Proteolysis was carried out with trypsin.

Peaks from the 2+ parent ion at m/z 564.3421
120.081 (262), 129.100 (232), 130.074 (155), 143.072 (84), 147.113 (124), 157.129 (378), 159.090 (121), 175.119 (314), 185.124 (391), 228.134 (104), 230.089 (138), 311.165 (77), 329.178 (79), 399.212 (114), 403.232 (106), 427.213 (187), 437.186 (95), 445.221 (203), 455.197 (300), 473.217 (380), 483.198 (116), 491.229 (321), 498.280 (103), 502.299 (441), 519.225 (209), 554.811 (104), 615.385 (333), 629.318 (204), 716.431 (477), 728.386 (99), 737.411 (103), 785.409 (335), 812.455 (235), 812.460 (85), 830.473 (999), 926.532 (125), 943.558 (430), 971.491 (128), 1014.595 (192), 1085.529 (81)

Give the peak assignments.
175.119: y1
403.232: y3
502.299: y4
615.385: y5
716.431: y6
830.473: y7
943.558: y8
1014.595: y9
812.460: y7-H2O
926.532: y8-NH3

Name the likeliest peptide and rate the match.
LAINTIVIDR [99%]

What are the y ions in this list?
y1, y3, y4, y5, y6, y7, y8 and y9.

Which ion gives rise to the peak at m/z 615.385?
The identity of the m/z 615.385 peak is y5: the last 5 residues (IVIDR), charge 1+.